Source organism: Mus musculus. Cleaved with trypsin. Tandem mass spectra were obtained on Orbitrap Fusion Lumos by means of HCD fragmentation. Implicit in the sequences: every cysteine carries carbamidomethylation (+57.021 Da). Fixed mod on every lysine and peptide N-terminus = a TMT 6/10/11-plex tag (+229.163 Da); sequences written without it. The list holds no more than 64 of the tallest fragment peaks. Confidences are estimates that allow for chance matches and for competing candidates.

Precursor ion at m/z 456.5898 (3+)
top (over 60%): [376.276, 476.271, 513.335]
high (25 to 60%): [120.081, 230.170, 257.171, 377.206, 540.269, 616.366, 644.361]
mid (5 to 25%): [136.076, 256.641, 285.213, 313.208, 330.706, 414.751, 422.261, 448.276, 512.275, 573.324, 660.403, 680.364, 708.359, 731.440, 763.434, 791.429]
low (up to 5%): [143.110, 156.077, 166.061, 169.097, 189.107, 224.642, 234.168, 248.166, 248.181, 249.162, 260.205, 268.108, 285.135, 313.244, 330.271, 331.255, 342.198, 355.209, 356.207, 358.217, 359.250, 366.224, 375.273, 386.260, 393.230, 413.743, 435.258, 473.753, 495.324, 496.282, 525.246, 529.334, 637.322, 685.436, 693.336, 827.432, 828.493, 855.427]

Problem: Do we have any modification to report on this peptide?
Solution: Yes. On the peptide: oxidation on M1.

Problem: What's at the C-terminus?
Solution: Lysine, written K.

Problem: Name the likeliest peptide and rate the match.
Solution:
  M[+15.9949]YPAFHK [99%]

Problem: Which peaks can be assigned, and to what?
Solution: 120.081 -> F immonium, 136.076 -> Y immonium, 169.097 -> internal PA, 230.170 -> cleaved tag, 257.171 -> y2²⁺, 285.135 -> internal FH, 330.706 -> y3²⁺, 359.250 -> y1-NH3, 366.224 -> y4²⁺, 376.276 -> y1, 377.206 -> b1, 414.751 -> y5²⁺, 435.258 -> parent-CH4SO³⁺, 476.271 -> b2-CH4SO, 495.324 -> y2-H2O, 496.282 -> y6²⁺, 512.275 -> a2, 513.335 -> y2, 540.269 -> b2, 573.324 -> b3-CH4SO, 637.322 -> b3, 644.361 -> b4-CH4SO, 660.403 -> y3, 680.364 -> a4, 708.359 -> b4, 731.440 -> y4, 791.429 -> b5-CH4SO, 827.432 -> a5, 828.493 -> y5, 855.427 -> b5

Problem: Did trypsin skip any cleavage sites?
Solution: It has none.

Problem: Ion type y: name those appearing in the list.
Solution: y1, y2, y3, y4, y5 and y6.

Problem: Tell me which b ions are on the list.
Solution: b1, b2, b3, b4 and b5.

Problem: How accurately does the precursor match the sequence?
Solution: The error is +0.2 ppm relative to the theoretical m/z of 456.5897.